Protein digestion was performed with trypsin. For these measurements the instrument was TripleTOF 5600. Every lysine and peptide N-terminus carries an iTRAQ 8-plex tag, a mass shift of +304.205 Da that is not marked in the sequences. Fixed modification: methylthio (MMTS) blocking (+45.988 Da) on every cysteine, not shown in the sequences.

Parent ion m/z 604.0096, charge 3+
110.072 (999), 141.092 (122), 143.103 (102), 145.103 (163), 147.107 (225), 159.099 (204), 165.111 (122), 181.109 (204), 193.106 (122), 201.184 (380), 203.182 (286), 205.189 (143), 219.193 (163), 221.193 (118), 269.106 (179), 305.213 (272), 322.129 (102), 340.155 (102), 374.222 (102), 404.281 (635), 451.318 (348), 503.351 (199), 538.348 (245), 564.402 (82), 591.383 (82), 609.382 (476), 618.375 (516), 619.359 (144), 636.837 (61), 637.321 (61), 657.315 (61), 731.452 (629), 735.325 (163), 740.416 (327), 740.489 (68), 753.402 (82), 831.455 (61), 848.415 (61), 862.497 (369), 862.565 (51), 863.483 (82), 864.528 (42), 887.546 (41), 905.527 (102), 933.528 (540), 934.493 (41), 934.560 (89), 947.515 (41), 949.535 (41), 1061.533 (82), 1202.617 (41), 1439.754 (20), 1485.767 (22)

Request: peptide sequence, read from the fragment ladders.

The neutral mass calculated from the precursor m/z 604.0096 and charge 3+ is 1809.007 Da.

y ladder from the C-terminus, baseline water + proton = 19.018:
y1 451.318: +432.300 = K(+304.21)
y2 538.348: +87.030 = S
y3 609.382: +71.034 = A
y4 740.416: +131.034 = M
From the last y ion to the intact peptide (MH+): 1069.60 = unidentified residues

Start at 1.007 (a proton) and follow the b series from the N-terminus:
b1 404.281: +403.274 = V with the terminal +304.21
b2 503.351: +99.070 = V
b3 618.375: +115.024 = D
b4 731.452: +113.077 = L/I
b5 862.497: +131.045 = M
b6 933.528: +71.031 = A

b 933.528 plus y 740.416 differs from the neutral mass plus two protons by 137.08 = H

For the matched peptide, VVDLMAHMASK, the calculated mass is 1809.010 Da. Note that the steps do not separate L from I.

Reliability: 99%
Peak labels: 110.072 immonium H, 269.106 internal-HM, 305.213 tag ion, 404.281 b1, 451.318 y1, 503.351 b2, 538.348 y2, 591.383 y3-18, 609.382 y3, 618.375 b3, 636.837 b9^2, 731.452 b4, 740.416 y4, 862.497 b5, 933.528 b6, 1061.533 y7-18